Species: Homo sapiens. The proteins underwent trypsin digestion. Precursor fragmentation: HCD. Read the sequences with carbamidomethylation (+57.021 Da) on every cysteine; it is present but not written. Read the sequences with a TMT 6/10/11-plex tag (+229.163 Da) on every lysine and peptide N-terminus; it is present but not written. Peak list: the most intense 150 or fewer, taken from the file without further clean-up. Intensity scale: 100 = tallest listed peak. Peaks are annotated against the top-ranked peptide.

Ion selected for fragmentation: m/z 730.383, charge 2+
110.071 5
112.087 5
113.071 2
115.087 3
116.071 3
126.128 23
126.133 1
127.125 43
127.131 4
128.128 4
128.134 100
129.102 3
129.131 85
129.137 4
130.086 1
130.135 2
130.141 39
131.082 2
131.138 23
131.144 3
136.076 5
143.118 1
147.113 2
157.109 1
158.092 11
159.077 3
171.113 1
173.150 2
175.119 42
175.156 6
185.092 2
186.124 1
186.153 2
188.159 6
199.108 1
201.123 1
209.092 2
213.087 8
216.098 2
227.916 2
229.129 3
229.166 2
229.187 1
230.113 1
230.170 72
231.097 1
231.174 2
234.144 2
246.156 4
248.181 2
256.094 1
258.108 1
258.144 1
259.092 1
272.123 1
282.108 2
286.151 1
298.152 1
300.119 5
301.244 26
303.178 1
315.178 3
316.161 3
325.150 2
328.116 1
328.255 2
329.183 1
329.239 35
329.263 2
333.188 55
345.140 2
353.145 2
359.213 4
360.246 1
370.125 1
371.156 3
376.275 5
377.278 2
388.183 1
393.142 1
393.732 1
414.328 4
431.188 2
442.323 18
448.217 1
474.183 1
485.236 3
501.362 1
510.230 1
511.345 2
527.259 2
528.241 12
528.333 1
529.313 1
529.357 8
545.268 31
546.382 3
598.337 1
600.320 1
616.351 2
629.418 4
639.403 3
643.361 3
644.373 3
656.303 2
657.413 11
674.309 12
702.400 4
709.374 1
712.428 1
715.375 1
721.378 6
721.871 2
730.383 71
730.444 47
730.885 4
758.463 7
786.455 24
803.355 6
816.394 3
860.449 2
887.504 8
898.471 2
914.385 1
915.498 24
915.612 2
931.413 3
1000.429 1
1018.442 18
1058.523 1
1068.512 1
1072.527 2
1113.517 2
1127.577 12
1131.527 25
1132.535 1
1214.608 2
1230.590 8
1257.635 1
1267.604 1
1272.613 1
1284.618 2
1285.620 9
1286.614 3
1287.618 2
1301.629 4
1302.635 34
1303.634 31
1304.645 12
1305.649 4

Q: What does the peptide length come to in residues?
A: A total of 11 residues.

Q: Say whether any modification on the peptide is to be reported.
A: Nope.

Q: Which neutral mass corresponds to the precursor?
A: Mass (neutral) 1458.751 Da, computed as (m/z − 1.00728) × 2.

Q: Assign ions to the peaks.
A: 175.119 [y1 +R] | 246.156 [y2 +A] | 333.188 [y3 +S] | 448.217 [y4 +D] | 545.268 [y5 +P] | 674.309 [y6 +E] | 803.355 [y7 +E] | 931.413 [y8 +Q] | 1018.442 [y9 +S] | 1131.527 [y10 +L] | 329.239 [b1 +V] | 442.323 [b2 +L] | 529.357 [b3 +S] | 657.413 [b4 +Q] | 786.455 [b5 +E] | 915.498 [b6 +E] | 1127.577 [b8 +PD] | 1214.608 [b9 +S] | 157.109 [y1-18] | 158.092 [y1-17] | 229.129 [y2-17] | 315.178 [y3-18] | 316.161 [y3-17] | 431.188 [y4-17] | 527.259 [y5-18] | 528.241 [y5-17] | 656.303 [y6-18] | 914.385 [y8-17] | 1000.429 [y9-18] | 1113.517 [y10-18] | 511.345 [b3-18] | 639.403 [b4-18] | 898.471 [b6-17] | 301.244 [a1] | 414.328 [a2] | 501.362 [a3] | 629.418 [a4] | 758.463 [a5] | 887.504 [a6] | 721.378 [parent-18^2] | 721.871 [parent-17^2] | 730.383 [parent^2] | 131.082 [internal SA-28] | 159.077 [internal SA] | 185.092 [internal PD-28] | 201.123 [internal LS] | 213.087 [internal PD] | 216.098 [internal SQ] | 230.113 [internal QE-28] | 231.097 [internal EE-28] | 258.108 [internal QE] | 259.092 [internal EE] | 282.108 [internal PDS-18] | 300.119 [internal PDS] | 329.183 [internal LSQ] | 345.140 [internal SQE] | 371.156 [internal PDSA] | 474.183 [internal SQEE] | 112.087 [R-17 immonium] | 230.170 [whole tag] | 126.128 [reporter ion] | 126.133 [reporter ion] | 127.125 [reporter ion] | 127.131 [reporter ion] | 128.128 [reporter ion] | 128.134 [reporter ion] | 129.131 [reporter ion] | 129.137 [reporter ion] | 130.135 [reporter ion] | 130.141 [reporter ion] | 131.138 [reporter ion] | 131.144 [reporter ion] | 231.174 [whole tag 13C] | 730.885 [parent^2 13C] | 1132.535 [y10 13C]

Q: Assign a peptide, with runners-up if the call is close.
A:
  VLSQEEPDSAR: confident, 99%

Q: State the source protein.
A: Monocarboxylate transporter 10 (SLC16A10, Q8TF71), residues 2 to 12.